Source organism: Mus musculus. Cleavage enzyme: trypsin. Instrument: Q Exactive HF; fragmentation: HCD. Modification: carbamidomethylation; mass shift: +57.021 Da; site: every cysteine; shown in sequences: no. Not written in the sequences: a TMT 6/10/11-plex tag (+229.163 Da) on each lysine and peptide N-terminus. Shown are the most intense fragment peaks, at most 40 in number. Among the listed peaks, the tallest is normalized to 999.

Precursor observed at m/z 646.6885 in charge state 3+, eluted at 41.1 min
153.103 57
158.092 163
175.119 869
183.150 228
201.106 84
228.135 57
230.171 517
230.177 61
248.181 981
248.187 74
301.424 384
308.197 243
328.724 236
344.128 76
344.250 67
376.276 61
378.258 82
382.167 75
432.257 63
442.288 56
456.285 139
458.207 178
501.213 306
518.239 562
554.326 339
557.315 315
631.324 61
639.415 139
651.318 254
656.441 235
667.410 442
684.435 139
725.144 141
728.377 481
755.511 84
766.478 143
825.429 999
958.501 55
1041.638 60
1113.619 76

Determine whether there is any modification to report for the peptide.
No.

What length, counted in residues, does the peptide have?
Peptide length = 15 residues.

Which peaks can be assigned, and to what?
175.12	y1
518.24	y4
631.32	y5
728.38	y6
825.43	y7
684.44	b4
456.29	b6²⁺
1113.62	b8
557.32	b8²⁺
158.09	y1-NH3
501.21	y4-NH3
554.33	b3-NH3
667.41	b4-NH3
766.48	b5-NH3
656.44	a4
228.14	internal VQ
308.20	internal PPI
344.13	internal PMD
651.32	internal PPIPMD
230.17	intact tag

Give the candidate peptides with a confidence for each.
RQGIVQSDPPIPMDR (0.98)